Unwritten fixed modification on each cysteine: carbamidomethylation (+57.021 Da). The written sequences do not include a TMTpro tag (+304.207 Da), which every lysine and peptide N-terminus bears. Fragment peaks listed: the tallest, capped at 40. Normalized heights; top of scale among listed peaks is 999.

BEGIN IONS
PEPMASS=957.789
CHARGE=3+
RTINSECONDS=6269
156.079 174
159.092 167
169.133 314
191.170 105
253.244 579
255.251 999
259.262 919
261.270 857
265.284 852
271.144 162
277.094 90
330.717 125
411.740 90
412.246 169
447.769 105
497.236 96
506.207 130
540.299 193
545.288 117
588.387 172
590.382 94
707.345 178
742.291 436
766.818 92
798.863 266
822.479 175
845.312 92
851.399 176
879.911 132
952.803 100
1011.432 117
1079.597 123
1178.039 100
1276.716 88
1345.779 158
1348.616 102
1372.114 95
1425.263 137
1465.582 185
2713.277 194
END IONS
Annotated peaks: y2 588.387, y4 822.479, y4++ 411.740, y6 1079.597, y6++ 540.299, b4 707.345, b6 851.399, b7 1011.432, b12-H2O 1465.582, imm(W) 159.092
Top candidate: CGNAGSCEGGNDLPVWAYAHK (more likely than not)

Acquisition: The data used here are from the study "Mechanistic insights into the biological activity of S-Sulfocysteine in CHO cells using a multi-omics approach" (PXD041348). Sample source (organism): Cricetulus griseus. Digested with trypsin. Data acquired on timsTOF Pro.